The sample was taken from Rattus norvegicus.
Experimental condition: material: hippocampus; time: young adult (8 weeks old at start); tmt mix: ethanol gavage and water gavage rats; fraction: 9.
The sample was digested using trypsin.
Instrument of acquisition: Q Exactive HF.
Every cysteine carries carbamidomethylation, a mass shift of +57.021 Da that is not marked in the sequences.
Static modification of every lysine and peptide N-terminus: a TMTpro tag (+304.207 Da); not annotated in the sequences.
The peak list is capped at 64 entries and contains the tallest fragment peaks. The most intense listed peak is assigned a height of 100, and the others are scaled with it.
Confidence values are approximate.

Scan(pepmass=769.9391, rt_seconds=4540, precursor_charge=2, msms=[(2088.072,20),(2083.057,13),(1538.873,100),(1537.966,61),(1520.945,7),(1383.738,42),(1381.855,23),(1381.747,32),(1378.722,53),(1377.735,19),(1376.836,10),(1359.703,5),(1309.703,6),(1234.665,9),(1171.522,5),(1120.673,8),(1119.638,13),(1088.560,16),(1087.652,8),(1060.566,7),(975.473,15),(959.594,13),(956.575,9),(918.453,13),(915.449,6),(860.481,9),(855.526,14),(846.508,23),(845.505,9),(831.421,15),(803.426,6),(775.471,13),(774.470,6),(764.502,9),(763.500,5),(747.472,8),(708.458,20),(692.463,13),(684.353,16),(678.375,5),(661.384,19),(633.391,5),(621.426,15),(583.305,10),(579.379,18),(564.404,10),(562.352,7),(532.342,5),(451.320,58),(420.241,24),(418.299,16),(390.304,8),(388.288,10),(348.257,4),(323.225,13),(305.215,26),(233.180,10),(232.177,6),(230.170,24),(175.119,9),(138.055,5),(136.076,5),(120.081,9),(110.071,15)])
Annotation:
- imm F, 120.081
- imm Y, 136.076
- tag ion, 305.215
- b(1), 420.241
- y(1), 451.320
- y(2), 564.404
- b(2), 583.305
- y(3), 621.426
- b(3), 684.353
- y(4), 708.458
- a(4), 803.426
- b(4), 831.421
- y(5), 855.526
- b(5), 918.453
- y(6), 956.575
- b(6), 975.473
- a(7), 1060.566
- b(7), 1088.560
- y(7), 1119.638
- precursor, 1538.873
Candidates:
* DYTFSGLK | high
Mods: only the fixed ones | Bonds covered: 7 of 7 | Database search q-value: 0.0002 | Precursor neutral mass: 1537.864 Da | Stretches of unproven order: none